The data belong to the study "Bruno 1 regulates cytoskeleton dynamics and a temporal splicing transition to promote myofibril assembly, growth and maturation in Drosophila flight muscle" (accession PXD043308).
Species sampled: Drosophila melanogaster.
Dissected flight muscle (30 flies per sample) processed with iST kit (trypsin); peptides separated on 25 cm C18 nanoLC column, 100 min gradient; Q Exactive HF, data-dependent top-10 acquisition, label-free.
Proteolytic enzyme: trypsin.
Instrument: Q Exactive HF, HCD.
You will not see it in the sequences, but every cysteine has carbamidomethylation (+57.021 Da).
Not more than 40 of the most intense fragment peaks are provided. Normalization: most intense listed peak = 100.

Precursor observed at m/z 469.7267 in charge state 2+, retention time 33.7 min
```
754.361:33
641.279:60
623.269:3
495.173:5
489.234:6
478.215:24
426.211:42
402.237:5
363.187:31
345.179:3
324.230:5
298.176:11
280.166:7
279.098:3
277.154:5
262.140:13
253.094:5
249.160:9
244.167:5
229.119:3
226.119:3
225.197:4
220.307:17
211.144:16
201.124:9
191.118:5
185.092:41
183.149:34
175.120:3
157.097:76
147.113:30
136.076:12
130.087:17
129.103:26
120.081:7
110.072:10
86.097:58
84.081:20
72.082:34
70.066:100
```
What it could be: {"SPLYDTDK": "very strong"}
Mods: none
Calculated mass: 937.4393 Da
Precursor mass error: -0.5 ppm
Intensity explained: 86%
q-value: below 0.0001
Protein match: Isoform E of Uncharacterized protein CG45076 (CG45076, C0HK92-2)
Taxon: Drosophila melanogaster
Observed mass: 937.439 Da
Order not shown by the fragments: none
Explained peaks:
m/z 70.066: imm P
m/z 84.081: imm K-NH3
m/z 86.097: imm L/I
m/z 129.103: y1-H2O
m/z 130.087: y1-NH3
m/z 136.076: imm Y
m/z 147.113: y1
m/z 157.097: a2
m/z 183.149: internal PL-CO
m/z 185.092: b2
m/z 211.144: internal PL
m/z 249.160: internal LY-CO
m/z 262.140: y2
m/z 277.154: internal LY
m/z 279.098: internal YD
m/z 280.166: b3-H2O
m/z 298.176: b3
m/z 345.179: y3-H2O
m/z 363.187: y3
m/z 426.211: y7++
m/z 478.215: y4
m/z 489.234: internal PLYD
m/z 495.173: internal YDTD
m/z 623.269: y5-H2O
m/z 641.279: y5
m/z 754.361: y6